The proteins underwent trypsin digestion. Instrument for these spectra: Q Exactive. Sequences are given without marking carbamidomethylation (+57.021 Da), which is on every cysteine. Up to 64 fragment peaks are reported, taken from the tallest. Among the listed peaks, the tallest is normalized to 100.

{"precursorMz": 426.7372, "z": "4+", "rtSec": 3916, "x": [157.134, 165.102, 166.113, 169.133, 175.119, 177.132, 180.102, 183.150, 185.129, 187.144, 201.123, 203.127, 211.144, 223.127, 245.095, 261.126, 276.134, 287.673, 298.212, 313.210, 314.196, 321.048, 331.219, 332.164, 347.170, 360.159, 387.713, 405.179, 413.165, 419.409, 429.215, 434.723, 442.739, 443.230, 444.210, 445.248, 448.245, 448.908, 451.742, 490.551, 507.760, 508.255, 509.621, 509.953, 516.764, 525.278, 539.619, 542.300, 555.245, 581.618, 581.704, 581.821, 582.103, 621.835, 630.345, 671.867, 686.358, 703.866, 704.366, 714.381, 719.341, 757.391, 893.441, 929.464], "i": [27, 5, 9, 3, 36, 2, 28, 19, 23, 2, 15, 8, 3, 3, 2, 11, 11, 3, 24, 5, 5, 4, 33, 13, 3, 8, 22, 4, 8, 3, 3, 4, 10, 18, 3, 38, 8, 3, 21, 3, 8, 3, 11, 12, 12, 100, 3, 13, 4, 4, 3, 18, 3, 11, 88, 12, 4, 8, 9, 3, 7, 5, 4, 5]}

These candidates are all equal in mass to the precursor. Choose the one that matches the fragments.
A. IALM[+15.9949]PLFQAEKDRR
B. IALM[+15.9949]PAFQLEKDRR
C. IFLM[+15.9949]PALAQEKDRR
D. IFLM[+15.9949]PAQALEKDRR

A, peptide IALM[+15.9949]PLFQAEKDRR. Ion types: b and y; matched: 14 for A, 11 for B, 5 for C and 4 for D.

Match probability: 99%
Peak identities: 157.13 a2, 166.11 y2 2+, 175.12 y1, 183.15 internal PL-CO, 185.13 b2, 211.14 internal PL, 245.10 internal M[+15.9949]P, 261.13 internal LM[+15.9949], 276.13 internal FQ, 287.67 y4 2+, 298.21 b3, 313.21 y2-H2O, 314.20 y2-NH3, 331.22 y2, 332.16 internal ALM[+15.9949], 347.17 internal FQA, 387.71 y6 2+, 429.22 y3-NH3, 442.74 y7-H2O 2+, 443.23 y7-NH3 2+, 444.21 internal AEKD, 445.25 b4, 451.74 y7 2+, 516.76 y8-NH3 2+, 525.28 y8 2+, 542.30 b5, 581.82 y9 2+, 621.84 y10-NH3 2+, 630.35 y10 2+, 671.87 y11-CH4SO 2+, 686.36 y5-NH3, 703.87 y11 2+, 704.37 y11 2+ M+1, 757.39 y6-NH3